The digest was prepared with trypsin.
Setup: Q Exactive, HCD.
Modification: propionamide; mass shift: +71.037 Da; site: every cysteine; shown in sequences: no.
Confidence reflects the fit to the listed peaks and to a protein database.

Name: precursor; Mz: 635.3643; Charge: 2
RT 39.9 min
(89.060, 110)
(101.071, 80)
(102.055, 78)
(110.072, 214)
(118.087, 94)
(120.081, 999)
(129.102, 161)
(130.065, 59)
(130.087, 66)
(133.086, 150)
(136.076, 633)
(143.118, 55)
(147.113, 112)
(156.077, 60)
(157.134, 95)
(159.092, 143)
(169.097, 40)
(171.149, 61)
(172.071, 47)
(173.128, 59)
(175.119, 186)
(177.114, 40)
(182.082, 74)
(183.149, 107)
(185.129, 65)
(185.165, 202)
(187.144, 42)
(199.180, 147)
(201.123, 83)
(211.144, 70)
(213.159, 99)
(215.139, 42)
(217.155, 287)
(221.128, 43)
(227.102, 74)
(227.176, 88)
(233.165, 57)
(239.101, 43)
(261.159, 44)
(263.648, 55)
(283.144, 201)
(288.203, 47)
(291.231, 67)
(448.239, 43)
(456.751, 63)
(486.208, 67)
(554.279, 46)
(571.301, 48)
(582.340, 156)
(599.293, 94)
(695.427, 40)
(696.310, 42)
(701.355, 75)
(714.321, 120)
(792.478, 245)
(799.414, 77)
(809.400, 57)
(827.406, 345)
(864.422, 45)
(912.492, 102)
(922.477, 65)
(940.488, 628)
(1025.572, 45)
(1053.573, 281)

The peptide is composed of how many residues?
A total of 12 residues.

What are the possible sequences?
GSGFHLDLLLVV (0.99)

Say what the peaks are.
immonium H = 110.072 | y1 = 118.087 | immonium F = 120.081 | int(LV-28) = 185.165 | int(LL-28) = 199.180 | int(LV) = 213.159 | y2 = 217.155 | int(LL) = 227.176 | b5 = 486.208 | a6 = 571.301 | b6 = 599.293 | b7-18 = 696.310 | b7 = 714.321 | a8 = 799.414 | b8-18 = 809.400 | b8 = 827.406 | a9 = 912.492 | b9-18 = 922.477 | b9 = 940.488 | a10 = 1025.572 | b10 = 1053.573